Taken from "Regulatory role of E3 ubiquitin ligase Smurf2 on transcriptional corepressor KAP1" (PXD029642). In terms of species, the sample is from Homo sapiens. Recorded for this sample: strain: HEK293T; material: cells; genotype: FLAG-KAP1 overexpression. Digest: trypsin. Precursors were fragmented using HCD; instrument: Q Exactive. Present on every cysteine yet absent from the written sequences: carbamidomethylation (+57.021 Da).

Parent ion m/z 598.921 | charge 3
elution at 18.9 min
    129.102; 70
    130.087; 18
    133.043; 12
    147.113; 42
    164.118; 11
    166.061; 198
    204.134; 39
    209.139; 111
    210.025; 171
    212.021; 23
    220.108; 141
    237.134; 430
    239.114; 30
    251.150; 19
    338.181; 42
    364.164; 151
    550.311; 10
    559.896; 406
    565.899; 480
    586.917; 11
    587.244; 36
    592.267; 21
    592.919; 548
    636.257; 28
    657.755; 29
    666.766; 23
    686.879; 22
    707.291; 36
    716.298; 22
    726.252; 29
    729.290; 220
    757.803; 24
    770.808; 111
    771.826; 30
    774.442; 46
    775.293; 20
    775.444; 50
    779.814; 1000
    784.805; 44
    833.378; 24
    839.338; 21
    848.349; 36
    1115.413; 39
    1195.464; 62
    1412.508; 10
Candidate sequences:
#1 VHTGERPYECSDCGK	0.99
Mods: only the fixed ones | Matched intensity: 71% | Neutral mass: 1793.741 Da | Order not fixed by the main ion series: G4-E5, P7-E9, C10-D12
Peak assignments: y1-H2O = 129.102, y1-NH3 = 130.087, imm(C(cam)) = 133.043, y1 = 147.113, y2 = 204.134, a2 = 209.139, b2 = 237.134, int. HT = 239.114, b3 = 338.181, y3 = 364.164, y14³⁺ = 565.899, precursor-H2O³⁺ = 592.919, y10²⁺ = 636.257, b12-H2O²⁺ = 707.291, b12²⁺ = 716.298, y6 = 726.252, y12²⁺ = 729.290, y13-H2O²⁺ = 770.808, y13²⁺ = 779.814, y14-H2O²⁺ = 839.338, y14²⁺ = 848.349, y9 = 1115.413